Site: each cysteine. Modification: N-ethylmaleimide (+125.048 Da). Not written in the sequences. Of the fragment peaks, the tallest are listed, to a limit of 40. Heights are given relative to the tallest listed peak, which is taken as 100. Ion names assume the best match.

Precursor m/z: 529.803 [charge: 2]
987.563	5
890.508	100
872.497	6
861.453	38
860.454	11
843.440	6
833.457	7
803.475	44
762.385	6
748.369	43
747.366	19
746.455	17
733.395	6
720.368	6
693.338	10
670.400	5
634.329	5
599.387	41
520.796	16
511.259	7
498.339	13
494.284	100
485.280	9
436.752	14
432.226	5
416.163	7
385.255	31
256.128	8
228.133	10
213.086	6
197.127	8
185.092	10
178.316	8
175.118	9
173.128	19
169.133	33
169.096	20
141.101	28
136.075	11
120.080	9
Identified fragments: y1 +R = 175.118 | y3 +PI = 385.255 | y4 +I = 498.339 | y5 +T = 599.387 | y6 +F = 746.455 | y7 +G = 803.475 | y8 +S = 890.508 | y9 +P = 987.563 | y9++ = 494.284 | b2 +AP = 169.096 | b3 +S = 256.128 | y8-H2O = 872.497 | y8-H2O++ = 436.752 | y9-H2O++ = 485.280 | a2 = 141.101 | a3 = 228.133 | prec-H2O++ = 520.796 | int PS = 185.092 | imm(F) = 120.080
Best match: APSGFTIPIR (firm, 99%)
Modifications: none; Monoisotopic mass: 1057.5920 Da; Intensity explained: 65%; Bond coverage: 8 of 9; Precursor neutral mass: 1057.591 Da; Termini: one end was not made by the enzyme

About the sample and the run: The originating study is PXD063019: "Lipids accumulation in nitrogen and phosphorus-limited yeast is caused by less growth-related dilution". Species listed for the study: Yarrowia lipolytica and Rhodotorula toruloides. Recorded for this sample: strain: IFO0880; material: cells; method: label-free data-dependent acquisition, Orbitrap Fusion Lumos. Digestion was done with trypsin. Spectra were acquired by HCD fragmentation.